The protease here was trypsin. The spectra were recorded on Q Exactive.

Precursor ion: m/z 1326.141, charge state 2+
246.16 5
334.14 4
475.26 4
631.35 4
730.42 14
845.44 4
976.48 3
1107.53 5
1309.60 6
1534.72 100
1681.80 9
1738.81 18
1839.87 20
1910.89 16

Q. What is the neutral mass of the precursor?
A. With 1.00728 as the proton mass, (m/z − 1.00728) × 2 = 2650.267 Da.

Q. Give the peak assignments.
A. {"y14": 1534.72, "y17": 1839.87, "y16": 1738.81, "y18": 1910.89, "y7": 730.42, "y15": 1681.80, "y12": 1309.60, "y10": 1107.53, "y2": 246.16, "y6": 631.35, "y8": 845.44, "y9": 976.48}

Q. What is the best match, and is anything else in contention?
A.
1. LLYTSYATGFPQAMMMDVNSLAAR, 0.99

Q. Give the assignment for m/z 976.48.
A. m/z 976.48 represents y9, namely the last 9 residues (MDVNSLAAR), charge 1+.

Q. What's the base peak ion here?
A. The signal at m/z 1534.72 corresponds to y14, namely the last 14 residues (PQAMMMDVNSLAAR), charge 1+.